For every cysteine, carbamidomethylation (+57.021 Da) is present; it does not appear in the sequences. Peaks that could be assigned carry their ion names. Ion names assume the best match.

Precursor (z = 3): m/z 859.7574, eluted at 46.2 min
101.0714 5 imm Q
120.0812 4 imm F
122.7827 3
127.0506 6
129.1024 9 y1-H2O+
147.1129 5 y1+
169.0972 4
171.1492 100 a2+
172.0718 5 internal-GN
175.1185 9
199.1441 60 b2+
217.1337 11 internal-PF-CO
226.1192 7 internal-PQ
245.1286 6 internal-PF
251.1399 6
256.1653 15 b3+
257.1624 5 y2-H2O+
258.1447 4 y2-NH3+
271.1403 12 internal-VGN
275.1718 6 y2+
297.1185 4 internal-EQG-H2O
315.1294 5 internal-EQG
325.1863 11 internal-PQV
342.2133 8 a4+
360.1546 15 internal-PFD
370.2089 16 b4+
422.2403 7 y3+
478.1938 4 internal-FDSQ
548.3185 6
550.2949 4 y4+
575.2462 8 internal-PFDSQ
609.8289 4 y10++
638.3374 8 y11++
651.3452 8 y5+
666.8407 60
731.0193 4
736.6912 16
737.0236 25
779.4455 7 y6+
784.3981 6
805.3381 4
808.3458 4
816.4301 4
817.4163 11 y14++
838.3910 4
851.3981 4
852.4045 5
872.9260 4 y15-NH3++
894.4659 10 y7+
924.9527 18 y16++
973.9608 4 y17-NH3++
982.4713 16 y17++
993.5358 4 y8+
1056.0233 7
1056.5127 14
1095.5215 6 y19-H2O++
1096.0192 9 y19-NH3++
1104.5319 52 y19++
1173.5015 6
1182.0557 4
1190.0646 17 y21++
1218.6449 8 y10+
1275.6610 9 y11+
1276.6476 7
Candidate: VVGNPFDSQTEQGPQVDKTQFQK, very high
Modifications: none | Chemical formula: C112H173N31O39 | Theoretical neutral mass: 2576.2507 Da | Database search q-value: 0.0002 | Species: Felis catus | Observed mass: 2576.250 Da | Order not shown by the fragments: P5-F6, S8-Q9, T10-Q12, P14-Q15

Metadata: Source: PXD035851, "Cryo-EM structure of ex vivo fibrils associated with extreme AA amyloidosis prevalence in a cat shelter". The sample analysed here came from Felis catus. Sample conditions: strain: domestic short hair; material: kidney; health: AA amyloidosis with renal failure; setting: animal shelter. Protease used: trypsin. Data were collected with HCD fragmentation on Q Exactive.